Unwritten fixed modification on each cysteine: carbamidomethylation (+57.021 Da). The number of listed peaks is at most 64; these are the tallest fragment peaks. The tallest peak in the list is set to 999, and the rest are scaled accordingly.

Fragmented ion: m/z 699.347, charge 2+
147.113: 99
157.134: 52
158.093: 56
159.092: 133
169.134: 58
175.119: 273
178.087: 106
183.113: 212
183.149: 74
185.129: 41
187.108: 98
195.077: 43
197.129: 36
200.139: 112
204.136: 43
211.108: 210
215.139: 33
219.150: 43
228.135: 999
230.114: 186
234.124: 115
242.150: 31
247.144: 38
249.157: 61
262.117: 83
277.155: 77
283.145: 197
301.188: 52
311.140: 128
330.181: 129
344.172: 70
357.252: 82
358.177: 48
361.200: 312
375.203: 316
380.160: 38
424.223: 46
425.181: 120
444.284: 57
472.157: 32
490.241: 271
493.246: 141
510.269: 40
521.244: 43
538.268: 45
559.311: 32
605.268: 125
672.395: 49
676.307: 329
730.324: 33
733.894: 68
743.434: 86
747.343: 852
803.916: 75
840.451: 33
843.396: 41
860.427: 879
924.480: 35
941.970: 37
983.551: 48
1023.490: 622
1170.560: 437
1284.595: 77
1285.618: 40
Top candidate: LNFYLAADEWR
Posterior probability: 0.99
Explained intensity: 76% | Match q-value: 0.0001 | From protein: Angiotensin-converting enzyme (A0A8R2LUS0) | Taxon: Bombyx mori | Precursor neutral mass: 1396.679 Da
Identified fragments: 157.134 int(LA-CO); 158.093 y1-NH3+; 159.092 imm(W); 175.119 y1+; 185.129 int(LA); 200.139 a2+; 211.108 b2-NH3+; 228.135 b2+; 234.124 int(NF-CO); 262.117 int(NF); 277.155 int(YL); 283.145 int(FY-CO); 311.140 int(FY); 344.172 y2-NH3+; 358.177 b3-NH3+; 361.200 y2+; 375.203 b3+; 424.223 int(FYL); 425.181 int(NFY); 490.241 y3+; 510.269 a4+; 521.244 b4-NH3+; 538.268 b4+; 605.268 y4+; 676.307 y5+; 747.343 y6+; 843.396 y7-NH3+; 860.427 y7+; 1023.490 y8+; 1170.560 y9+; 1284.595 y10+

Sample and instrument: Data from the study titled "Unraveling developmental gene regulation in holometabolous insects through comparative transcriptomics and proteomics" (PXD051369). The sample derives from Bombyx mori. Sample details: material: whole animal; time: egg, freshly laid (white); stage: egg. The proteins were cleaved with trypsin. The instrument was Orbitrap Exploris 480, and the fragmentation method was HCD.